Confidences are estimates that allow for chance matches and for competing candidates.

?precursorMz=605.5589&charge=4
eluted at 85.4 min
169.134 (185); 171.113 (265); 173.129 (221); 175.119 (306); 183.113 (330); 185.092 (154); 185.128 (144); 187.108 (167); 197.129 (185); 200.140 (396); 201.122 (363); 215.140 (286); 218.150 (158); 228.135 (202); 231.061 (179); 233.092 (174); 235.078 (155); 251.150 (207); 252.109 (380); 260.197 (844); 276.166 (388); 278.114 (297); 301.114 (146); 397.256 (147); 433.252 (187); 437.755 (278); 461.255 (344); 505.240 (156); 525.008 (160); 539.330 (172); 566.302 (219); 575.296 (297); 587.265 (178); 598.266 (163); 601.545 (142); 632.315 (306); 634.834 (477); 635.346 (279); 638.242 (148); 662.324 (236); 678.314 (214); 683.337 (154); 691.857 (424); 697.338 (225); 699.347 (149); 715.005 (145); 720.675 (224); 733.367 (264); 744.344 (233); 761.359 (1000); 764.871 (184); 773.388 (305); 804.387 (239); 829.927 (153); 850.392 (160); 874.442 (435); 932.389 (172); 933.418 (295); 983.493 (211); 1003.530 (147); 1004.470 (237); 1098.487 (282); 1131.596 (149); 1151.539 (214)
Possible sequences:
#1 [-17.0265]-QVIHNGEIYNHQELRDTELK (0.99)
Chemical formula: C105H163N31O35 | Calculated mass: 2418.1928 Da | Precursor error: +5.7 ppm | Matched intensity: 50% | Organism: Caenorhabditis elegans | Stretches of unproven order: Q1-I3, L14-E18, L19-K20
Matched peaks: a2+ = 183.113, internal IH = 251.150, internal HN = 252.109, y2+ = 260.197, internal YN = 278.114, internal NGE = 301.114, y7++ = 437.755, b4+ = 461.255, y9++ = 566.302, b5+ = 575.296, b6+ = 632.315, y10++ = 634.834, y11-NH3++ = 683.337, y11++ = 691.857, y17+++ = 699.347, b18+++ = 720.675, a7+ = 733.367, b7-NH3+ = 744.344, b7+ = 761.359, y12-NH3++ = 764.871, y12++ = 773.388, y13++ = 829.927, b8+ = 874.442, y8+ = 1003.530, y9+ = 1131.596, b10+ = 1151.539

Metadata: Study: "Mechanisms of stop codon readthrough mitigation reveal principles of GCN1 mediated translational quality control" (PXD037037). The study's record names Caenorhabditis elegans and Homo sapiens. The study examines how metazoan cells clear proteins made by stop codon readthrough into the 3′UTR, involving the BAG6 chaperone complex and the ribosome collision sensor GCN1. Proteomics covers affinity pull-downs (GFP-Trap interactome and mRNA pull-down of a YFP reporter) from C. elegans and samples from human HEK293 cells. Digestion of the proteins employed trypsin. Spectra were recorded on Q Exactive HF using HCD fragmentation.